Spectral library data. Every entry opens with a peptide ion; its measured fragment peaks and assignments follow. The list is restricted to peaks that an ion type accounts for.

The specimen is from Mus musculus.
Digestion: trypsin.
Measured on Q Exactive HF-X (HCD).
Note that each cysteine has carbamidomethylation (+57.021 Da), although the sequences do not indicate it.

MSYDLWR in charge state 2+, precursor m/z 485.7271
```text
104.053 ... 100 <imm. M>
136.076 ... 17 <imm. Y>
159.092 ... 35 <imm. W>
175.120 ... 13 <y1>
191.085 ... 20 <a2>
219.081 ... 9 <b2>
361.196 ... 8 <y2>
474.283 ... 17 <y3>
589.312 ... 35 <y4>
752.373 ... 27 <y5>
839.405 ... 43 <y6>
```
Probability correct: 99%

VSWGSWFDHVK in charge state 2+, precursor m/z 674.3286
```text
110.072 ... 26 <imm. H>
120.081 ... 38 <imm. F>
129.103 ... 59 <y1-H2O>
130.087 ... 18 <y1-NH3>
147.113 ... 27 <y1>
159.092 ... 100 <imm. W>
159.113 ... 39 <a2>
187.108 ... 32 <b2>
246.125 ... 19 <int SW-CO>
274.121 ... 16 <int SW>
331.142 ... 10 <int SWG>
355.174 ... 9 <b3-H2O>
383.242 ... 13 <y3>
498.267 ... 10 <y4>
572.768 ... 31 <y9-NH3 2+>
581.275 ... 25 <y9 2+>
624.793 ... 20 <y10 2+>
645.339 ... 17 <y5>
831.416 ... 18 <y6>
918.452 ... 26 <y7>
957.465 ... 9 <y8-H2O>
975.470 ... 70 <y8>
1161.556 ... 19 <y9>
1248.582 ... 16 <y10>
```
Probability correct: 99%

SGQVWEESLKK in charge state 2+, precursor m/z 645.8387
```text
101.071 ... 64 <imm. Q>
129.103 ... 82 <y1-H2O>
130.086 ... 18 <y1-NH3>
145.061 ... 16 <b2>
147.113 ... 33 <y1>
273.120 ... 96 <b3>
344.192 ... 15 <a4>
372.187 ... 26 <b4>
475.325 ... 14 <y4>
564.804 ... 14 <y9-H2O 2+>
565.302 ... 16 <y9-NH3 2+>
593.317 ... 13 <y10-H2O 2+>
604.367 ... 15 <y5>
636.827 ... 15 <prec-H2O 2+>
637.326 ... 30 <prec-NH3 2+>
733.413 ... 33 <y6>
919.489 ... 100 <y7>
1018.555 ... 43 <y8>
```
Probability correct: 99%